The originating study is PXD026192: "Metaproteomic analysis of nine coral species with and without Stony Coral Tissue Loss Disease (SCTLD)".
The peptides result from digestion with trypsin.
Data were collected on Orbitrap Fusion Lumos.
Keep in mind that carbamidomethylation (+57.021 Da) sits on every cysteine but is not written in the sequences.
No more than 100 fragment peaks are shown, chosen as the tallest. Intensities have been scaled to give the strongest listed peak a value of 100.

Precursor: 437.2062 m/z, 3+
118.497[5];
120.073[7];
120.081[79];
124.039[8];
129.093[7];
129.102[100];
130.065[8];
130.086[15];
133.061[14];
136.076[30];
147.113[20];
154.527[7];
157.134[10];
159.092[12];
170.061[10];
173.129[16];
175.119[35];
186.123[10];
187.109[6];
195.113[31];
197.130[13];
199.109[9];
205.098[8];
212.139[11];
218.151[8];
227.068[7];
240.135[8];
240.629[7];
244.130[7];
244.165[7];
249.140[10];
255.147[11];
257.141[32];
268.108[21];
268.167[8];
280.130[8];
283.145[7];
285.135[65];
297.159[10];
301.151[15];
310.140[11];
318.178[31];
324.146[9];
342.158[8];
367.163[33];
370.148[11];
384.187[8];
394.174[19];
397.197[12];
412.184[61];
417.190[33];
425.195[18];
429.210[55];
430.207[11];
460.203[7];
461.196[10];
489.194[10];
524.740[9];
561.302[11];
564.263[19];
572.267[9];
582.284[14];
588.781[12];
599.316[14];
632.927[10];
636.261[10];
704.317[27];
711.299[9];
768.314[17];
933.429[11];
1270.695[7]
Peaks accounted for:
y2 +GG: 133.061
y3 +F: 280.130
y4 +H: 417.190
y5 +F: 564.263
y6 +M[Oxidation]: 711.299
y7 +G: 768.314
b2 +KG: 186.123
b3 +D: 301.151
b4 +Q: 429.210
b6 +LG: 599.316
y7-64: 704.317
b3-18: 283.145
b4-17: 412.184
b6-17: 582.284
HFG internal: 342.158
GM[Oxidation]FH internal: 489.194
imm(F): 120.081
Rank 1: KGDQLGM[Oxidation]FHFGG [99%]
Elemental formula: C58H84N16O17S
Calculated mass: 1308.5921 Da
Share of listed intensity explained: 33%
Cleavages seen: 9 of 11
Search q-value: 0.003
Observed mass: 1308.597 Da
Specificity: one end was not made by the enzyme